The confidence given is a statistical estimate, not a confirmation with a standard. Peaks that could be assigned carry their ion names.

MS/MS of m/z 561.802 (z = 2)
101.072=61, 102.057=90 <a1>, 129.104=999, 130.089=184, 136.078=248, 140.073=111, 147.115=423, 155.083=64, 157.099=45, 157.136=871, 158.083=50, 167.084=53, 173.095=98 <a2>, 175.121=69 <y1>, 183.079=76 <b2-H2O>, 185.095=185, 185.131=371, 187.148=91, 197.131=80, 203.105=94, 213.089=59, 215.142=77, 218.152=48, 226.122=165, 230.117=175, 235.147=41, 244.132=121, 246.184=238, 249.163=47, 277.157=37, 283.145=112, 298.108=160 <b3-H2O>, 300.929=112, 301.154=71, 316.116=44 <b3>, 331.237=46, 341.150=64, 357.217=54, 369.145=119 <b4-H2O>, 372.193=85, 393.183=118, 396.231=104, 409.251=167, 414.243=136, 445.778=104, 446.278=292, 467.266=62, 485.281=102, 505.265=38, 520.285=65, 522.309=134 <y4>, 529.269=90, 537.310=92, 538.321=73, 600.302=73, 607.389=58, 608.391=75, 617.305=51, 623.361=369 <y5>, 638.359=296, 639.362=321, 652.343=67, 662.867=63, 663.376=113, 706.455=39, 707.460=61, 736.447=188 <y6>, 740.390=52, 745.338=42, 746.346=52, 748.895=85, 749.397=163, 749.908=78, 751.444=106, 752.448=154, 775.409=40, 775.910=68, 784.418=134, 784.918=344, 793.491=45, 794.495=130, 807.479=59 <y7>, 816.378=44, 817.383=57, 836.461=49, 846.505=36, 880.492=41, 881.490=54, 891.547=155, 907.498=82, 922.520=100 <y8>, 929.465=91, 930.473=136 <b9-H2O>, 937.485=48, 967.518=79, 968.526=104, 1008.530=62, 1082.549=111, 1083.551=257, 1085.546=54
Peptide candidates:
1) EADALTTFVR | 90%
Monoisotopic mass: 1121.5717 Da; Explained intensity: 13%; Measured neutral mass: 1121.589 Da; Order taken from the database: E1-A2, T7-V9

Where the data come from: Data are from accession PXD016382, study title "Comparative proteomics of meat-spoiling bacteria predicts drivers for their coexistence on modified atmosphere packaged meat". Experimental condition: material: bacterial cells; medium: meat simulation medium; time: exponential growth phase. Digested with trypsin. Measured on Q Exactive HF-X (HCD).